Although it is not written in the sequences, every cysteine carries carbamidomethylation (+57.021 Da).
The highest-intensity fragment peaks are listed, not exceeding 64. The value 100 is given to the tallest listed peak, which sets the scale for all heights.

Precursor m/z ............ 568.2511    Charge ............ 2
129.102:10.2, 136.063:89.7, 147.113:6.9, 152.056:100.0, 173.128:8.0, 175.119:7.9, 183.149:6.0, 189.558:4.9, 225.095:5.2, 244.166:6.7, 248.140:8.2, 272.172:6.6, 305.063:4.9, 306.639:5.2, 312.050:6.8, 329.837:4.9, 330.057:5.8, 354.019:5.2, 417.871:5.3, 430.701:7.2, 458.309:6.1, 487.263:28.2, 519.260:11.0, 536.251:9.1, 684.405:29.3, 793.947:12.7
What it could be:
#1 HS[Phospho]M[Oxidation]PELGLR (confidence 0.90)
Explained intensity: 17%; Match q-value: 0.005; Source protein: Prickle planar cell polarity protein 3 (PRICKLE3, O43900); Position in protein: 436-444; Taxon: Homo sapiens; Precursor neutral mass: 1134.488 Da; Residues whose order the peaks leave open: H1-S2, P4-E5, L6-L8
Peak assignments:
ion	m/z
y6	684.405
p-H3PO4++	519.260
p-CH4SO++	536.251
y1	175.119
y4	458.309
b2	305.063

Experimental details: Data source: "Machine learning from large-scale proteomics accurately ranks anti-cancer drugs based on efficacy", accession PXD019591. The sample material stems from Homo sapiens. Conditions of this sample: material: cancer cell line. The protease used was trypsin. The data come from Q Exactive Plus.